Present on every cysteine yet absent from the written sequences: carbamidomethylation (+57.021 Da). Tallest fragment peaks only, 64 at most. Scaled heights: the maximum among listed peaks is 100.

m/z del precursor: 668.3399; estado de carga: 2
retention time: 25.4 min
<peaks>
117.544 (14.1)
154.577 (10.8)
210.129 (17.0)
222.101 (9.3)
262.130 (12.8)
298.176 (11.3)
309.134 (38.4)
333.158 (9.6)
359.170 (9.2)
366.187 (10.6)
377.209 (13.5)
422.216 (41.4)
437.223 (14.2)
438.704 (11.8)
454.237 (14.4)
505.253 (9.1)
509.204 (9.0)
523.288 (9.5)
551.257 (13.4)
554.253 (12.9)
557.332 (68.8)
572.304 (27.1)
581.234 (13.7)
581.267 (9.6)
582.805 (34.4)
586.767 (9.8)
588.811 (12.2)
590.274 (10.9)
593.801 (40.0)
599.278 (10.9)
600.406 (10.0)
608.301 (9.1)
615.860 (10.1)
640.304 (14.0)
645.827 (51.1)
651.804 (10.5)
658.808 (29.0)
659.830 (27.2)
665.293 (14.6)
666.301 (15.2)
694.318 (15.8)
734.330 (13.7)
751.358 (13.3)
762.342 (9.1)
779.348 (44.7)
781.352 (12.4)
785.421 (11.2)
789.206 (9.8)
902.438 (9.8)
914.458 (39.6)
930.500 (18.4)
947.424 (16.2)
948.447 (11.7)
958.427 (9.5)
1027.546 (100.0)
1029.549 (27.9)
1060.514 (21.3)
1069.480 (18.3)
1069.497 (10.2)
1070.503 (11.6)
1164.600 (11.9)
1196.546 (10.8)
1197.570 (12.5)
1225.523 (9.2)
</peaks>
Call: no confident match

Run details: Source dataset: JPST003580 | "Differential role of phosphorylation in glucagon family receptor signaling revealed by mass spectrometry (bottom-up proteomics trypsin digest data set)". Source organism: Homo sapiens. The sample: strain: FreeStyle 293-F; material: cells; treatment: vehicle (DMSO); time: 10 min. The sample was digested using trypsin.